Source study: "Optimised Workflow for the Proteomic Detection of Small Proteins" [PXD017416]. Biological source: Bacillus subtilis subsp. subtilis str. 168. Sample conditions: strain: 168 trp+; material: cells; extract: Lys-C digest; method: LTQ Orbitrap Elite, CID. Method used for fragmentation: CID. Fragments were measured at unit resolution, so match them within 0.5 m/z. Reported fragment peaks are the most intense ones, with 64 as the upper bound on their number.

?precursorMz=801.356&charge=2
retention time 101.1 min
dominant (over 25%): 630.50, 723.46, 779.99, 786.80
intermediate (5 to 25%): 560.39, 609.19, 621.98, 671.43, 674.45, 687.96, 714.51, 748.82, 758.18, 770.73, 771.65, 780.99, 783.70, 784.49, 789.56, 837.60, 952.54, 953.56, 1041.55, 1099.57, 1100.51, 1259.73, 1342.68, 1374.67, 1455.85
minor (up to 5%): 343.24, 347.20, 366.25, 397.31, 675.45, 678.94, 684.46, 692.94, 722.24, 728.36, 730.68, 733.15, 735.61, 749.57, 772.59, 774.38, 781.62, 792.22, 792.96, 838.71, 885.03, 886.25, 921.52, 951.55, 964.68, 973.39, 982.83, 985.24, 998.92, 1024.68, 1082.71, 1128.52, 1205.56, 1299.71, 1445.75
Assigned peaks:
y_3 +HLK: 397.31
y_4 +Y: 560.39
y_5 +N: 674.45
y_6 +Y: 837.60
y_7 +D: 952.54
y_8 +F: 1099.57
y_9 +C(cam): 1259.73
y_9^2+: 630.50
y_10 +D: 1374.67
y_10^2+: 687.96
y_11 +A: 1445.75
y_11^2+: 723.46
b_3 +(carb)-IAD: 343.24
b_9: 1205.56
b_10 +H: 1342.68
y_11-H2O^2+: 714.51
y_5 M+1: 675.45
y_6 M+1: 838.71
y_7 M+1: 953.56
y_8 M+1: 1100.51
Candidate peptides:
1. (carb)-IADC(cam)FDYNYHLK (0.85)
2. another sequence or form (0.15)
Backbone bonds with an ion: 10 of 11
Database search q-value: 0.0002
From protein: Adenylosuccinate lyase (purB, P12047)
Position in protein: 408-419